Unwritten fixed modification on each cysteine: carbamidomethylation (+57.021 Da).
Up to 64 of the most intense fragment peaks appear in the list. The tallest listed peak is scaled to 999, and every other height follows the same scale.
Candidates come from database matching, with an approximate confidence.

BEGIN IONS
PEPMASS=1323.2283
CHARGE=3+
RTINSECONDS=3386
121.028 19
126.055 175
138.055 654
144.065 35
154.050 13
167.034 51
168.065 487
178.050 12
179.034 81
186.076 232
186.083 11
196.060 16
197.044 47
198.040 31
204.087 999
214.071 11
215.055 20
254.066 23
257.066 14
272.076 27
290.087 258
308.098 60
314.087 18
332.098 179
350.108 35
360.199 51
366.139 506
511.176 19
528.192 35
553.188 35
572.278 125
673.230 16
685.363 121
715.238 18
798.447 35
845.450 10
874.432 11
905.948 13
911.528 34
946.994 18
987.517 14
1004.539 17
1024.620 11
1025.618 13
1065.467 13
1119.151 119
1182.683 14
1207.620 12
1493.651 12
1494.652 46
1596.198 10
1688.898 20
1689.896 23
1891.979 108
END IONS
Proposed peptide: YTGN(HexNAc5Hex4NeuGc2)ASALLILPDQGR at M+1
Confidence: highly likely, 90%
PTMs: an N-glycan of composition HexNAc5Hex4NeuGc2 on N4
Molecular formula: C160H260N28O87
Matched intensity: 77%
Bonds covered: 7 of 15
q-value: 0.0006
Taxon: Mus musculus
Precursor neutral mass: 3966.663 Da (M+1 peak)
Interpreted peaks: 360.199 y3; 572.278 y5; 685.363 y6; 798.447 y7; 911.528 y8; 1024.620 y9; 1182.683 y11; 1004.539 b10; 874.432 b9-17; 987.517 b10-17; 138.055 HexNAc fragment oxonium; 144.065 HexNAc fragment oxonium; 168.065 HexNAc-2H2O oxonium; 186.076 HexNAc-H2O oxonium; 204.087 HexNAc oxonium; 290.087 NeuGc-H2O oxonium; 308.098 NeuGc oxonium; 366.139 HexHexNAc oxonium; 528.192 Hex2HexNAc oxonium; 1688.898 Y0; 1891.979 Y1; 1025.618 y9 M+1; 1689.896 Y0 M+1

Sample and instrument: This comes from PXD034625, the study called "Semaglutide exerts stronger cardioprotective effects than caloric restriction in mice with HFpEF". The sample was prepared from Mus musculus. The sample: material: blood plasma. Cleaved with trypsin. Which fragmentation method? HCD.